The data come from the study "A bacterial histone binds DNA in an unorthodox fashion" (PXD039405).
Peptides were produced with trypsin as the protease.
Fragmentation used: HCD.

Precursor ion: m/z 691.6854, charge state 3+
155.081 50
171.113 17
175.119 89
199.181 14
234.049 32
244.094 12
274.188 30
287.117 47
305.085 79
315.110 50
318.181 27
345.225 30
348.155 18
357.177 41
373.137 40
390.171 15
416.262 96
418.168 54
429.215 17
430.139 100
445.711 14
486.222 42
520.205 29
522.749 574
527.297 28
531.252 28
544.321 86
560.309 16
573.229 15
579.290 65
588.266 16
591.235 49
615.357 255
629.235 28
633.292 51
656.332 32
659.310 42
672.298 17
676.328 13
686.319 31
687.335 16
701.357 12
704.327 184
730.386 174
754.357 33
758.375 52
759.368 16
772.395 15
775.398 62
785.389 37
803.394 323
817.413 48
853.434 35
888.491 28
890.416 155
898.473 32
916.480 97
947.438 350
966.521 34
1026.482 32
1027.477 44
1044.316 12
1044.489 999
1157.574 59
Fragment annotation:
- internal PG, 155.081
- b2, 171.113
- y1, 175.119
- internal GGE, 244.094
- y2, 274.188
- internal PGC[+57.0215], 315.110
- internal FAV, 318.181
- y3, 345.225
- internal EFA, 348.155
- b4, 357.177
- internal GGEE, 373.137
- y4, 416.262
- internal PGC[+57.0215]D, 430.139
- y8^2+, 445.711
- b5, 486.222
- y10^2+, 522.749
- y5-NH3, 527.297
- y5, 544.321
- y11^2+, 579.290
- y6, 615.357
- internal PGC[+57.0215]DAQ, 629.235
- b6, 633.292
- a7, 676.328
- b7-H2O, 686.319
- b7, 704.327
- y7, 730.386
- a8, 775.398
- b8-H2O, 785.389
- b8, 803.394
- y8, 890.416
- b9-H2O, 898.473
- b9, 916.480
- y9, 947.438
- y10-H2O, 1026.482
- y10, 1044.489
- y11, 1157.574
Possible peptides: {"LGGEEFAVILPGC[+57.0215]DAQAAVR": "high, 99%"}
Elemental formula: C90H145N25O29S; From protein: diguanylate cyclase (B9G79_11600, A0A1Z3N9L6); Residues: 278-297; Observed mass: 2072.034 Da; Residues the ladder does not order: L1-G2, G3-E4